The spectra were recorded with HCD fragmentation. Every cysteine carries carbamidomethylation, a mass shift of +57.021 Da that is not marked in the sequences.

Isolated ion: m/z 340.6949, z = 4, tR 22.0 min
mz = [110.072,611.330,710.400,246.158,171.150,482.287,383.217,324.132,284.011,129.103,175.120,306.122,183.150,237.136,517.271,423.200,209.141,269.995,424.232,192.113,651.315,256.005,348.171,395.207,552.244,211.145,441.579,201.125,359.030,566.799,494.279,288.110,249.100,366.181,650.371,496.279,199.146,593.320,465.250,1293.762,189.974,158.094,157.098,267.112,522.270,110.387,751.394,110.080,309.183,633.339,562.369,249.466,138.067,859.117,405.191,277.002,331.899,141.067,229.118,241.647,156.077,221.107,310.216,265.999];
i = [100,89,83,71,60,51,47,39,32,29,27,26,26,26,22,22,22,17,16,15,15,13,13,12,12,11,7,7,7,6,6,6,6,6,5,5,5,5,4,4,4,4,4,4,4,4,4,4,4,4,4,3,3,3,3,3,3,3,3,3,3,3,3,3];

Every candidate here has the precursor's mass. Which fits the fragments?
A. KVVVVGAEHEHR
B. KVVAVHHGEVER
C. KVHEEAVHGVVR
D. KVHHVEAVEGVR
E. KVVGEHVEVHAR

Which one? E, KVVGEHVEVHAR.

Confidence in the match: 99%
Peaks accounted for: 110.07 (imm H) | 129.10 (VG-CO internal) | 157.10 (VG internal) | 158.09 (y1-NH3) | 171.15 (VV-CO internal) | 175.12 (y1) | 192.11 (y3++) | 199.15 (VV internal) | 201.13 (VE-CO internal) | 209.14 (HV-CO internal) | 211.15 (b2-NH3) | 229.12 (VE internal) | 237.14 (HV internal) | 241.65 (y4++) | 246.16 (y2) | 249.10 (EH-H2O internal) | 267.11 (EH internal) | 306.12 (GEH-H2O internal) | 310.22 (b3-NH3) | 324.13 (GEH internal) | 348.17 (EHV-H2O internal) | 366.18 (EHV internal) | 383.22 (y3) | 423.20 (VGEH internal) | 424.23 (y7++) | 465.25 (HVEV internal) | 482.29 (y4) | 496.28 (b5-NH3) | 517.27 (y9++) | 566.80 (y10++) | 593.32 (b11++) | 611.33 (y5) | 633.34 (b6-NH3) | 650.37 (b6) | 710.40 (y6)